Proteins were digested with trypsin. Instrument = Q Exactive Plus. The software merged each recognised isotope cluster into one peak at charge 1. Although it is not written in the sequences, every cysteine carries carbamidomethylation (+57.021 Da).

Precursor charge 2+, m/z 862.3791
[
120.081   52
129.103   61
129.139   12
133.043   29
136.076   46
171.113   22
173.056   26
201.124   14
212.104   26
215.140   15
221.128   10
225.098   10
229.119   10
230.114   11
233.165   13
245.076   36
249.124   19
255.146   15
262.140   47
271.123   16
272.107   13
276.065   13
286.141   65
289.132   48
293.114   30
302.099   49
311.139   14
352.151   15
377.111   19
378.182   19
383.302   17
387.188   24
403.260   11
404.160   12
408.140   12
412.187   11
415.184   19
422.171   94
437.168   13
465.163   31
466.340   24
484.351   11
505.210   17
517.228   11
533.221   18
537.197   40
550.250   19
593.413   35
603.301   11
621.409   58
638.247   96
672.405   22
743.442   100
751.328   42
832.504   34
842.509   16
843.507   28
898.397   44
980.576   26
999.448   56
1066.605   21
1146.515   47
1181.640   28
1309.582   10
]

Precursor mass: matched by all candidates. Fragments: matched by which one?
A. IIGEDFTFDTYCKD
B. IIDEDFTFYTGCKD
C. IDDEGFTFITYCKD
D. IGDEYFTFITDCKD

Best fit: D
Count of matched b and y ions: 2 for A, 2 for B, 3 for C and 12 for D.

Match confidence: 0.99
Ion assignments: y2 (262.140); y3 (422.171); y4 (537.197); y5 (638.247); y6 (751.328); y7 (898.397); y8 (999.448); y9 (1146.515); y10 (1309.582); b2 (171.113); b3 (286.141); b4 (415.184); y3-H2O (404.160); a4 (387.188); int(GDE) (302.099); int(TDC) (377.111); int(DEY) (408.140); int(YFT) (412.187); int(GDEY) (465.163); int(TDCK) (505.210); immonium F (120.081); immonium C(cam) (133.043); immonium Y (136.076)